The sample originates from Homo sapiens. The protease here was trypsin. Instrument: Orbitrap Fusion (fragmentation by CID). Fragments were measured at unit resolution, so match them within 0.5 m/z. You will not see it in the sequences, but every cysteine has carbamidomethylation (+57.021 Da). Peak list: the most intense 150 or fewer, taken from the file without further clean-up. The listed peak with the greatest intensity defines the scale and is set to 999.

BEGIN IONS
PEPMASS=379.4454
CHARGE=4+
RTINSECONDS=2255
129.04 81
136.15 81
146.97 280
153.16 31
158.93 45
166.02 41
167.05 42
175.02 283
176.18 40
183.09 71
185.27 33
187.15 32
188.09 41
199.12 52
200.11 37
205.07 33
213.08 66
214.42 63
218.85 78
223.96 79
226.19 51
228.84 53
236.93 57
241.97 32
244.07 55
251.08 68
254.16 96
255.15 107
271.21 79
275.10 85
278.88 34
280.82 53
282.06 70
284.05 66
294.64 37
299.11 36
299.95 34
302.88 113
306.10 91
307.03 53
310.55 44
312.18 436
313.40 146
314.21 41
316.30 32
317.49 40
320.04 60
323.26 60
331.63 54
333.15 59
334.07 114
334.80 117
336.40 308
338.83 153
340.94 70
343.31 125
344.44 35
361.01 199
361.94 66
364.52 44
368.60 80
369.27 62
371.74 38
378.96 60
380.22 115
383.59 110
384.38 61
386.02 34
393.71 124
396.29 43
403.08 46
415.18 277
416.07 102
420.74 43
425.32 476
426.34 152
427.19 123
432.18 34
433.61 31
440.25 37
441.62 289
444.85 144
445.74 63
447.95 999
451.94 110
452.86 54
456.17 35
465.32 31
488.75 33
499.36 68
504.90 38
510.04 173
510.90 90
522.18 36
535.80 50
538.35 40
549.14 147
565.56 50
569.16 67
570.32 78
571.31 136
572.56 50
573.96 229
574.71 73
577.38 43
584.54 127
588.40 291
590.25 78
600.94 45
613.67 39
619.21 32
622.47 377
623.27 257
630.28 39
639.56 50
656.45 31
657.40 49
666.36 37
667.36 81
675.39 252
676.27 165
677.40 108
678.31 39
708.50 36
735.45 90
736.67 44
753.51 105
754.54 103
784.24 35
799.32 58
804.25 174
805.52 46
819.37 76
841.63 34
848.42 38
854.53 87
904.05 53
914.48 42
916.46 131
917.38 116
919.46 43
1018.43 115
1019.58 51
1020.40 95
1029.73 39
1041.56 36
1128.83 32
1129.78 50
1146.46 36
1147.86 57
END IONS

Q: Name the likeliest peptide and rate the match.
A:
1. SSPPKDVESYIHR, high, 99%

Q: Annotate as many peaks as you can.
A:
m/z 136.15: Y immonium
m/z 146.97: a2
m/z 175.02: b2 or y1
m/z 254.16: b3-H2O
m/z 312.18: y2
m/z 369.27: b4
m/z 425.32: y3
m/z 426.34: y3 M+1
m/z 447.95: y11+++ or b12+++
m/z 510.04: y8++
m/z 571.31: y4-NH3
m/z 573.96: y9++
m/z 588.40: y4
m/z 622.47: y10++
m/z 675.39: y5
m/z 804.25: y6
m/z 1018.43: y8
m/z 1019.58: y8 M+1

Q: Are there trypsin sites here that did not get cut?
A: 1 found, after K5.

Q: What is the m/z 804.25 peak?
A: m/z 804.25, ion y6, the last 6 residues (ESYIHR), charge 1+.